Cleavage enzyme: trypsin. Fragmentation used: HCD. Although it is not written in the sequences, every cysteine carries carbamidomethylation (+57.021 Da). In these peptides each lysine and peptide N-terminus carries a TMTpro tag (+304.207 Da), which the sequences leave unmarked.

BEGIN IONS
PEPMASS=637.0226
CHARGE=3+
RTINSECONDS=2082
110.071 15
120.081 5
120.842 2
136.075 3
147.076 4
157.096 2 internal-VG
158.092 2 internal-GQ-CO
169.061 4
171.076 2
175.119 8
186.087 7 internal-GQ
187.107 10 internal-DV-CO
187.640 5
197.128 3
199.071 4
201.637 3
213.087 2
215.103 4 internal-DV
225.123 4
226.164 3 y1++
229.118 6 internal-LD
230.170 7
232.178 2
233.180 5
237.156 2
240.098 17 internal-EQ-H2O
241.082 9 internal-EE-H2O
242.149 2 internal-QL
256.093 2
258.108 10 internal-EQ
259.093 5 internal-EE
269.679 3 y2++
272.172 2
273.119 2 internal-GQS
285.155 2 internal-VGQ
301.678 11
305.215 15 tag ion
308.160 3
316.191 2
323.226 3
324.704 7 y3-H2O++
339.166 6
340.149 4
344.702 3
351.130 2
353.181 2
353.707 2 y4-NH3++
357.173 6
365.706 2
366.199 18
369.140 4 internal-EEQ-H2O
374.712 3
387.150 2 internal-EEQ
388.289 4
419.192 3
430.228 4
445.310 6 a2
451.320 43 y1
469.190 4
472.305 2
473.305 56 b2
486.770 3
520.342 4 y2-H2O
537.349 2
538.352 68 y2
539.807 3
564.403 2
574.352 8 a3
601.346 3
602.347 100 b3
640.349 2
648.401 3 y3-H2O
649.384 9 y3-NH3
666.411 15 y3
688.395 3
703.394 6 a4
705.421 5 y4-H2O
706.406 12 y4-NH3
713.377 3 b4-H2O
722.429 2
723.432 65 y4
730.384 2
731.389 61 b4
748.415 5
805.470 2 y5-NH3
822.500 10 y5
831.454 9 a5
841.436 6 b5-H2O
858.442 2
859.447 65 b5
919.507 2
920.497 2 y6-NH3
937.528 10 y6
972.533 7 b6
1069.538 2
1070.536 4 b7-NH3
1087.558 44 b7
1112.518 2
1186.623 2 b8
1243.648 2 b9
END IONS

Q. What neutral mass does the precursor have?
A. 1908.046 Da, i.e. (m/z − 1.00728) × 3.

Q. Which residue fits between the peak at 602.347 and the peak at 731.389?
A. Gap 129.042: glutamate (E), residue mass 129.043.

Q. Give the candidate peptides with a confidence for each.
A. PAEEQLDVGQSK (prob. 99%)

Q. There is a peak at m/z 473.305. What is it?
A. It is b2 at m/z 473.305: the first 2 residues (PA), charge 1+.